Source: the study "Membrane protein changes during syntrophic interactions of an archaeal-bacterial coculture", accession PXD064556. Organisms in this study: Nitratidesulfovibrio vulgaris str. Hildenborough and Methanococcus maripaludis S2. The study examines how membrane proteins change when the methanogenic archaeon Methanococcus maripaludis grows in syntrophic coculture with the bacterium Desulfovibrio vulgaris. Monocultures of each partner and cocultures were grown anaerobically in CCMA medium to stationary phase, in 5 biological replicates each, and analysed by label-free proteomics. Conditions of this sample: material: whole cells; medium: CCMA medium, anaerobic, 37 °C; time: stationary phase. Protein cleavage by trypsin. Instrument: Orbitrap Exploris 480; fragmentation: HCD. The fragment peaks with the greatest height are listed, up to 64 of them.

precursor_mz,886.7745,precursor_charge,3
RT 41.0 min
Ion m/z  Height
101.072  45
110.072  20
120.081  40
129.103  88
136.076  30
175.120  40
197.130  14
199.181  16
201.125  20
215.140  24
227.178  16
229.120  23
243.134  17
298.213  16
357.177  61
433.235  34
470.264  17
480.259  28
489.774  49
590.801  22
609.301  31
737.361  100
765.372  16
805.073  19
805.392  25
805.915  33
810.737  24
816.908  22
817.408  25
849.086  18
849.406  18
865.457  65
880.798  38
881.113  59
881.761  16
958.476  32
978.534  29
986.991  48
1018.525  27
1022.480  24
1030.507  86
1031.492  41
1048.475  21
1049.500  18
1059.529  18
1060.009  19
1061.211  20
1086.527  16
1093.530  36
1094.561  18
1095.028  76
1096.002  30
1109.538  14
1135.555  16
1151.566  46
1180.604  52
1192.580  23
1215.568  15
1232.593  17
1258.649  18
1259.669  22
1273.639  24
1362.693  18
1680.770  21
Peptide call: not identified